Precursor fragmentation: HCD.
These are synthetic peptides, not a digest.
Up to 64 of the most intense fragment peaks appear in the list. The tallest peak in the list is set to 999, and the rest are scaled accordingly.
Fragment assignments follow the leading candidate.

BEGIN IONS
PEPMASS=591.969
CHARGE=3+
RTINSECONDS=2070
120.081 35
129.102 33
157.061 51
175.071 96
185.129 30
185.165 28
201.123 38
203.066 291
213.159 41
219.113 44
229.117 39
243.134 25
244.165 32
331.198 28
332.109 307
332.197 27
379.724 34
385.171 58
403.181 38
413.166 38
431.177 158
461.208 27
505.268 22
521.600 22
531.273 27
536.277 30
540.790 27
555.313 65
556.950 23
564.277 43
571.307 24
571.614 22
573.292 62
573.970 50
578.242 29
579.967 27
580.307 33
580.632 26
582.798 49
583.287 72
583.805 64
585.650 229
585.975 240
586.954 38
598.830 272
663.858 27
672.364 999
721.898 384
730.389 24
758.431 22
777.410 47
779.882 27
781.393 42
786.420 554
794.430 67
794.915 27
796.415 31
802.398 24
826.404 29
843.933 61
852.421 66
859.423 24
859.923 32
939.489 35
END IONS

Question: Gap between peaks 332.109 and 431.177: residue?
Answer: Difference 99.068, in line with valine (V) (residue mass 99.068).

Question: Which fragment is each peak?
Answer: 672.364 is y12²⁺, 786.420 is y14²⁺, 721.898 is y13²⁺, 332.109 is b3, 203.066 is b2, 598.830 is y11²⁺, 431.177 is b4, 175.071 is a2, 555.313 is y10²⁺, 843.933 is y15²⁺, 777.410 is y7-NH3, 229.117 is internal EV, 403.181 is a4, 413.166 is b4-H2O, 201.123 is internal EV-CO, 120.081 is Imm-F, 129.102 is y1-H2O, 244.165 is y2, 185.129 is internal LA, 578.242 is b5, 331.198 is y3

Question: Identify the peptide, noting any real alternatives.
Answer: SDEVFSTTLAYTKSPK - very strong, 99%

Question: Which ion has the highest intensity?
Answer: Ion y12²⁺ is the peak at m/z 672.364: the last 12 residues (FSTTLAYTKSPK), charge 2+.

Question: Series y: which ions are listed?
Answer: y2, y3, y10, y11, y12, y13, y14 and y15.